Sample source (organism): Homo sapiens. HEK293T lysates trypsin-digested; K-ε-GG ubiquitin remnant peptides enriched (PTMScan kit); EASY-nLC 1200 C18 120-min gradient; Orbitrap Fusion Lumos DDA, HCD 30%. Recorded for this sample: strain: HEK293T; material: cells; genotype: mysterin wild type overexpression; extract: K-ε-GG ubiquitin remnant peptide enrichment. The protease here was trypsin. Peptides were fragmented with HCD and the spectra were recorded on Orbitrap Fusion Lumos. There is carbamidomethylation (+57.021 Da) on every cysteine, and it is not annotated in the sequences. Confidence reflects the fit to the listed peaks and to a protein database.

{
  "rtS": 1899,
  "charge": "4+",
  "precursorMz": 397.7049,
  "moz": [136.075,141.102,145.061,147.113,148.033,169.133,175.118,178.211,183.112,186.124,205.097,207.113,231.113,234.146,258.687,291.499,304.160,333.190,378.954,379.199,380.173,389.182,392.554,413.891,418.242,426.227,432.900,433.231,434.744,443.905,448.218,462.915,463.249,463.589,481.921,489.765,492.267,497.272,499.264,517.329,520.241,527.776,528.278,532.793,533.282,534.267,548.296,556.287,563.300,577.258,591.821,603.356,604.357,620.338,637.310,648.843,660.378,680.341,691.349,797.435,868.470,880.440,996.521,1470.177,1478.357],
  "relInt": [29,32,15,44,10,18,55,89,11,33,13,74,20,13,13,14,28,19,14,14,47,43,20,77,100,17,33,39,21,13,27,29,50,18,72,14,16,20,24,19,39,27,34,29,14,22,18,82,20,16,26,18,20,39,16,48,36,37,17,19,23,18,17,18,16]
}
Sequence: GSFGKDQAHK(gg)GSVR
Conf.: near certain
Modifications: a diglycine remnant of ubiquitin on K10
Theoretical neutral mass: 1586.7914 Da
From protein: WD repeat-containing protein 36 (WDR36, Q8NI36)
Protein positions: 474-487
Order not shown by the fragments: G1-S2, G11-V13
Fragment annotation: 145.061 b2, 175.118 y1, 333.190 int. FGK, 413.891 y10^3, 418.242 y4, 426.227 y7-NH3^2, 432.900 y11^3, 433.231 y11^3+i, 434.744 y7^2, 448.218 int. FGKD, 481.921 y12^3, 489.765 y8-H2O^2, 556.287 y9^2, 620.338 y10^2, 648.843 y11^2, 660.378 y5, 797.435 y6, 868.470 y7, 996.521 y8